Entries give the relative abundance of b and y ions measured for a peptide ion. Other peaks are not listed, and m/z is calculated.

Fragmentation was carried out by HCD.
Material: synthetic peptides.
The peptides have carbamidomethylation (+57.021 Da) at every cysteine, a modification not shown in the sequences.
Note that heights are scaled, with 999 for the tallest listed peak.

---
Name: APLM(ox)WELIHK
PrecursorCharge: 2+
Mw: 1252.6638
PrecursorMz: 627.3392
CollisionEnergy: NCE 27
peakList:
- {moz: 147.113, int: 150, ion: "y1"}
- {moz: 169.097, int: 250, ion: "b2"}
- {moz: 282.181, int: 120, ion: "b3"}
- {moz: 284.172, int: 380, ion: "y2"}
- {moz: 397.256, int: 80, ion: "y3"}
- {moz: 429.217, int: 180, ion: "b4"}
- {moz: 486.752, int: 60, ion: "y7(2+)"}
- {moz: 510.340, int: 110, ion: "y4"}
- {moz: 543.294, int: 180, ion: "y8(2+)"}
- {moz: 554.286, int: 200, ion: "b9(2+)"}
- {moz: 591.821, int: 999, ion: "y9(2+)"}
- {moz: 615.296, int: 50, ion: "b5"}
- {moz: 639.382, int: 120, ion: "y5"}
- {moz: 744.339, int: 70, ion: "b6"}
- {moz: 825.462, int: 300, ion: "y6"}
- {moz: 857.423, int: 110, ion: "b7"}
- {moz: 970.507, int: 190, ion: "b8"}
- {moz: 972.497, int: 210, ion: "y7"}
- {moz: 1085.581, int: 170, ion: "y8"}
- {moz: 1107.566, int: 80, ion: "b9"}

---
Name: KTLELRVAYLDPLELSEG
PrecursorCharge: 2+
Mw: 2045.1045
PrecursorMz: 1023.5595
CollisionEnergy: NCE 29
peakList:
- {moz: 205.082, int: 40, ion: "y2"}
- {moz: 230.150, int: 30, ion: "b2"}
- {moz: 292.114, int: 110, ion: "y3"}
- {moz: 343.234, int: 20, ion: "b3"}
- {moz: 405.198, int: 70, ion: "y4"}
- {moz: 472.277, int: 20, ion: "b4"}
- {moz: 534.241, int: 40, ion: "y5"}
- {moz: 537.819, int: 20, ion: "b9(2+)"}
- {moz: 585.361, int: 20, ion: "b5"}
- {moz: 594.361, int: 20, ion: "b10(2+)"}
- {moz: 651.874, int: 280, ion: "b11(2+)"}
- {moz: 700.401, int: 170, ion: "b12(2+)"}
- {moz: 741.462, int: 50, ion: "b6"}
- {moz: 744.377, int: 340, ion: "y7"}
- {moz: 756.943, int: 310, ion: "b13(2+)"}
- {moz: 821.464, int: 999, ion: "b14(2+)"}
- {moz: 840.530, int: 50, ion: "b7"}
- {moz: 859.404, int: 50, ion: "y8"}
- {moz: 878.006, int: 470, ion: "b15(2+)"}
- {moz: 911.567, int: 170, ion: "b8"}
- {moz: 921.522, int: 240, ion: "b16(2+)"}
- {moz: 959.512, int: 20, ion: "y17(2+)"}
- {moz: 986.044, int: 120, ion: "b17(2+)"}
- {moz: 1074.631, int: 100, ion: "b9"}
- {moz: 1187.715, int: 190, ion: "b10"}
- {moz: 1302.742, int: 629, ion: "b11"}
- {moz: 1512.878, int: 40, ion: "b13"}

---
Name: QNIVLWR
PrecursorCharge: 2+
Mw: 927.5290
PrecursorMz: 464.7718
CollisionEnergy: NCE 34
peakList:
- {moz: 175.119, int: 350, ion: "y1"}
- {moz: 243.109, int: 150, ion: "b2"}
- {moz: 356.193, int: 40, ion: "b3"}
- {moz: 361.198, int: 370, ion: "y2"}
- {moz: 474.282, int: 999, ion: "y3"}
- {moz: 573.351, int: 879, ion: "y4"}
- {moz: 686.435, int: 440, ion: "y5"}
- {moz: 800.478, int: 140, ion: "y6"}

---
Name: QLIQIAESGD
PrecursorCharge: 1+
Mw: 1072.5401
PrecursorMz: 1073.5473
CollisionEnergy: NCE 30
peakList:
- {moz: 242.150, int: 999, ion: "b2"}
- {moz: 278.098, int: 80, ion: "y3"}
- {moz: 355.234, int: 849, ion: "b3"}
- {moz: 478.178, int: 100, ion: "y5"}
- {moz: 483.293, int: 679, ion: "b4"}
- {moz: 591.262, int: 110, ion: "y6"}
- {moz: 596.377, int: 210, ion: "b5"}
- {moz: 667.414, int: 200, ion: "b6"}
- {moz: 719.321, int: 110, ion: "y7"}

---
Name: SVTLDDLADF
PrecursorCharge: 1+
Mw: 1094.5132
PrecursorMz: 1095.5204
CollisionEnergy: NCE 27
peakList:
- {moz: 166.086, int: 55, ion: "y1"}
- {moz: 187.108, int: 219, ion: "b2"}
- {moz: 281.113, int: 123, ion: "y2"}
- {moz: 288.155, int: 739, ion: "b3"}
- {moz: 352.150, int: 110, ion: "y3"}
- {moz: 401.239, int: 219, ion: "b4"}
- {moz: 465.234, int: 68, ion: "y4"}
- {moz: 516.266, int: 370, ion: "b5"}
- {moz: 580.261, int: 41, ion: "y5"}
- {moz: 631.293, int: 999, ion: "b6"}
- {moz: 695.288, int: 41, ion: "y6"}
- {moz: 744.377, int: 643, ion: "b7"}
- {moz: 808.372, int: 82, ion: "y7"}
- {moz: 815.415, int: 260, ion: "b8"}
- {moz: 909.420, int: 96, ion: "y8"}
- {moz: 930.441, int: 219, ion: "b9"}

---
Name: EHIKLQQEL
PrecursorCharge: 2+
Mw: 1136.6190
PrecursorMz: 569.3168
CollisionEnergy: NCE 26
peakList:
- {moz: 132.102, int: 182, ion: "y1"}
- {moz: 261.145, int: 151, ion: "y2"}
- {moz: 267.109, int: 999, ion: "b2"}
- {moz: 375.219, int: 121, ion: "b6(2+)"}
- {moz: 380.193, int: 424, ion: "b3"}
- {moz: 389.203, int: 212, ion: "y3"}
- {moz: 439.248, int: 212, ion: "b7(2+)"}
- {moz: 503.769, int: 908, ion: "b8(2+)"}
- {moz: 504.795, int: 484, ion: "y8(2+)"}
- {moz: 508.288, int: 91, ion: "b4"}
- {moz: 517.262, int: 91, ion: "y4"}
- {moz: 621.372, int: 121, ion: "b5"}
- {moz: 630.346, int: 76, ion: "y5"}
- {moz: 749.430, int: 303, ion: "b6"}
- {moz: 758.441, int: 681, ion: "y6"}
- {moz: 871.525, int: 939, ion: "y7"}
- {moz: 877.489, int: 242, ion: "b7"}
- {moz: 1006.532, int: 91, ion: "b8"}

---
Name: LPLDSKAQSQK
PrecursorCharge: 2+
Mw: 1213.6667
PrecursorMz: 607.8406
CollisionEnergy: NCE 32
peakList:
- {moz: 147.113, int: 50, ion: "y1"}
- {moz: 211.144, int: 170, ion: "b2"}
- {moz: 324.228, int: 20, ion: "b3"}
- {moz: 362.203, int: 50, ion: "y3"}
- {moz: 388.717, int: 20, ion: "y7(2+)"}
- {moz: 439.255, int: 50, ion: "b4"}
- {moz: 446.230, int: 30, ion: "y8(2+)"}
- {moz: 490.262, int: 30, ion: "y4"}
- {moz: 502.772, int: 80, ion: "y9(2+)"}
- {moz: 526.287, int: 20, ion: "b5"}
- {moz: 551.299, int: 999, ion: "y10(2+)"}
- {moz: 561.299, int: 90, ion: "y5"}
- {moz: 654.382, int: 20, ion: "b6"}
- {moz: 689.394, int: 40, ion: "y6"}
- {moz: 776.426, int: 130, ion: "y7"}
- {moz: 853.478, int: 20, ion: "b8"}
- {moz: 891.453, int: 230, ion: "y8"}
- {moz: 1004.537, int: 200, ion: "y9"}
- {moz: 1068.568, int: 20, ion: "b10"}
- {moz: 1101.590, int: 60, ion: "y10"}

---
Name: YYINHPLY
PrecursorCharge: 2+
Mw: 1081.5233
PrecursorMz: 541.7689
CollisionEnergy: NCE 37
peakList:
- {moz: 182.081, int: 619, ion: "y1"}
- {moz: 295.165, int: 320, ion: "y2"}
- {moz: 327.134, int: 380, ion: "b2"}
- {moz: 392.218, int: 999, ion: "y3"}
- {moz: 394.690, int: 519, ion: "b6(2+)"}
- {moz: 440.218, int: 40, ion: "b3"}
- {moz: 529.277, int: 340, ion: "y4"}
- {moz: 554.261, int: 40, ion: "b4"}
- {moz: 643.320, int: 220, ion: "y5"}
- {moz: 691.320, int: 100, ion: "b5"}
- {moz: 756.404, int: 340, ion: "y6"}
- {moz: 788.373, int: 300, ion: "b6"}
- {moz: 901.457, int: 30, ion: "b7"}
- {moz: 919.467, int: 230, ion: "y7"}

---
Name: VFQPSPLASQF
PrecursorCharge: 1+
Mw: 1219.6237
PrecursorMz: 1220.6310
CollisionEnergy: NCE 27
peakList:
- {moz: 247.144, int: 30, ion: "b2"}
- {moz: 294.145, int: 30, ion: "y2"}
- {moz: 375.203, int: 130, ion: "b3"}
- {moz: 381.177, int: 30, ion: "y3"}
- {moz: 452.214, int: 40, ion: "y4"}
- {moz: 472.255, int: 20, ion: "b4"}
- {moz: 559.287, int: 50, ion: "b5"}
- {moz: 662.351, int: 999, ion: "y6"}
- {moz: 749.383, int: 50, ion: "y7"}
- {moz: 769.424, int: 100, ion: "b7"}
- {moz: 840.461, int: 210, ion: "b8"}
- {moz: 846.436, int: 959, ion: "y8"}
- {moz: 927.493, int: 80, ion: "b9"}
- {moz: 974.494, int: 110, ion: "y9"}
- {moz: 1055.552, int: 60, ion: "b10"}

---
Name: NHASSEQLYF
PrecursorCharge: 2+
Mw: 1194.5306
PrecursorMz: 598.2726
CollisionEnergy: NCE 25
peakList:
- {moz: 166.086, int: 370, ion: "y1"}
- {moz: 252.109, int: 20, ion: "b2"}
- {moz: 323.146, int: 20, ion: "b3"}
- {moz: 329.150, int: 360, ion: "y2"}
- {moz: 377.659, int: 120, ion: "b7(2+)"}
- {moz: 410.178, int: 20, ion: "b4"}
- {moz: 434.201, int: 200, ion: "b8(2+)"}
- {moz: 442.234, int: 10, ion: "y3"}
- {moz: 515.733, int: 40, ion: "b9(2+)"}
- {moz: 626.253, int: 60, ion: "b6"}
- {moz: 754.311, int: 519, ion: "b7"}
- {moz: 867.396, int: 999, ion: "b8"}
- {moz: 944.436, int: 60, ion: "y8"}
- {moz: 1030.459, int: 170, ion: "b9"}

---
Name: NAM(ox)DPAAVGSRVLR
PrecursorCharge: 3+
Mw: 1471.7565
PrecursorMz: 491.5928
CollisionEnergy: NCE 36
peakList:
- {moz: 175.119, int: 100, ion: "y1"}
- {moz: 186.087, int: 30, ion: "b2"}
- {moz: 344.217, int: 10, ion: "y6(2+)"}
- {moz: 393.751, int: 20, ion: "y7(2+)"}
- {moz: 429.269, int: 40, ion: "y8(2+)"}
- {moz: 464.788, int: 70, ion: "y9(2+)"}
- {moz: 513.314, int: 999, ion: "y10(2+)"}
- {moz: 570.828, int: 100, ion: "y11(2+)"}
- {moz: 644.346, int: 30, ion: "y12(2+)"}
- {moz: 687.426, int: 10, ion: "y6"}

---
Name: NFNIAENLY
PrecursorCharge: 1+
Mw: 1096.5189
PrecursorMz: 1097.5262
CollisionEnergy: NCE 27
peakList:
- {moz: 182.081, int: 10, ion: "y1"}
- {moz: 262.119, int: 999, ion: "b2"}
- {moz: 295.165, int: 60, ion: "y2"}
- {moz: 376.162, int: 919, ion: "b3"}
- {moz: 409.208, int: 40, ion: "y3"}
- {moz: 489.246, int: 659, ion: "b4"}
- {moz: 538.251, int: 40, ion: "y4"}
- {moz: 560.283, int: 330, ion: "b5"}
- {moz: 609.288, int: 70, ion: "y5"}
- {moz: 689.325, int: 360, ion: "b6"}
- {moz: 722.372, int: 40, ion: "y6"}
- {moz: 803.368, int: 230, ion: "b7"}
- {moz: 836.415, int: 30, ion: "y7"}
- {moz: 916.452, int: 519, ion: "b8"}

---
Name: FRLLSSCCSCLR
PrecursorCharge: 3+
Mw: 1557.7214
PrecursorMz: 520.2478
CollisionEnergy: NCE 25
peakList:
- {moz: 175.119, int: 200, ion: "y1"}
- {moz: 224.620, int: 20, ion: "y3(2+)"}
- {moz: 268.136, int: 50, ion: "y4(2+)"}
- {moz: 288.203, int: 90, ion: "y2"}
- {moz: 304.177, int: 30, ion: "b2"}
- {moz: 309.192, int: 50, ion: "b5(2+)"}
- {moz: 348.152, int: 190, ion: "y5(2+)"}
- {moz: 352.708, int: 40, ion: "b6(2+)"}
- {moz: 417.261, int: 50, ion: "b3"}
- {moz: 428.167, int: 300, ion: "y6(2+)"}
- {moz: 432.723, int: 30, ion: "b7(2+)"}
- {moz: 448.234, int: 270, ion: "y3"}
- {moz: 471.683, int: 100, ion: "y7(2+)"}
- {moz: 512.739, int: 30, ion: "b8(2+)"}
- {moz: 515.199, int: 40, ion: "y8(2+)"}
- {moz: 530.345, int: 340, ion: "b4"}
- {moz: 535.266, int: 999, ion: "y4"}
- {moz: 571.741, int: 30, ion: "y9(2+)"}
- {moz: 617.377, int: 260, ion: "b5"}
- {moz: 636.270, int: 20, ion: "b10(2+)"}
- {moz: 695.296, int: 939, ion: "y5"}
- {moz: 704.409, int: 360, ion: "b6"}
- {moz: 855.327, int: 160, ion: "y6"}
- {moz: 864.440, int: 190, ion: "b7"}
- {moz: 942.359, int: 30, ion: "y7"}
- {moz: 1024.470, int: 30, ion: "b8"}
- {moz: 1029.391, int: 40, ion: "y8"}

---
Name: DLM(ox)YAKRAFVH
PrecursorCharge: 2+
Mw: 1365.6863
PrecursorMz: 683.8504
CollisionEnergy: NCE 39
peakList:
- {moz: 156.077, int: 999, ion: "y1"}
- {moz: 229.118, int: 160, ion: "b2"}
- {moz: 255.145, int: 90, ion: "y2"}
- {moz: 376.154, int: 70, ion: "b3"}
- {moz: 402.214, int: 20, ion: "y3"}
- {moz: 414.746, int: 20, ion: "y7(2+)"}
- {moz: 473.251, int: 20, ion: "y4"}
- {moz: 496.277, int: 30, ion: "y8(2+)"}
- {moz: 629.352, int: 50, ion: "y5"}
- {moz: 757.447, int: 60, ion: "y6"}
- {moz: 828.484, int: 120, ion: "y7"}
- {moz: 991.547, int: 130, ion: "y8"}